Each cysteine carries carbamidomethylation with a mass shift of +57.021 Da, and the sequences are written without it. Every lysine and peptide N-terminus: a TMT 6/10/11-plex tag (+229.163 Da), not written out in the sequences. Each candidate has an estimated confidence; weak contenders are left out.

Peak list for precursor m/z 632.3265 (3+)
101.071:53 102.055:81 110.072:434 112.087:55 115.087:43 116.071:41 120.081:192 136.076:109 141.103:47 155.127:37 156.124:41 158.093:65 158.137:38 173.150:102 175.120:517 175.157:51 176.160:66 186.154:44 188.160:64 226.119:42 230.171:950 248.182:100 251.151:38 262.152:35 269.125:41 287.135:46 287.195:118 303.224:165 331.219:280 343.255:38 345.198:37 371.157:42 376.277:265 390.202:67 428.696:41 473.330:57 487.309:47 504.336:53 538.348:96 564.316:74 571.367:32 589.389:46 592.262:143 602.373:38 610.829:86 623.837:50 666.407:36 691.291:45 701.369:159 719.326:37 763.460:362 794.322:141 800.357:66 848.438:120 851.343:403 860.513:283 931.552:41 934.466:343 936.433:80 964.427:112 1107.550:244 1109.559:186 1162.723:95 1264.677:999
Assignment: CSDSDGLAPPQHLIR
ID confidence: 99%
Modified residues: only the fixed ones; Chemical formula: C77[13C]4H132N23[15N]O26S; Precursor error: +0.4 ppm; Share of listed intensity explained: 45%; Bonds covered: 10 of 14; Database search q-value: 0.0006; Taxon: Homo sapiens; Precursor neutral mass: 1893.958 Da; Order not shown by the fragments: S2-D3, S4-D5, H12-I14
Matched peaks: {"101.071": "immonium Q", "110.072": "immonium H", "112.087": "immonium R-NH3", "158.093": "y1-NH3", "175.120": "y1", "230.171": "cleaved tag", "390.202": "b1", "538.348": "y4", "592.262": "b3", "666.407": "y5", "701.369": "y13-NH3²⁺", "763.460": "y6", "794.322": "b5", "851.343": "b6", "860.513": "y7", "931.552": "y8", "936.433": "a7", "964.427": "b7"}

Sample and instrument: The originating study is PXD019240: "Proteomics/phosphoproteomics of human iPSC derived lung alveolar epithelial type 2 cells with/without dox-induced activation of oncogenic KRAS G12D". Taxonomy: Homo sapiens. Sample details: strain: iPSC line with NKX2-1 GFP and SFTPC tdTomato reporters; material: iPSC-derived alveolar epithelial type 2 cells; genotype: doxycycline-inducible KRAS G12D in AAVS1; extract: whole proteome; tmt mix: doxycycline vs vehicle. For digestion, trypsin was used. Instrument: Q Exactive HF-X. Peaks come from MaxQuant's processed lists, in which most multiply charged fragments are given as 1+.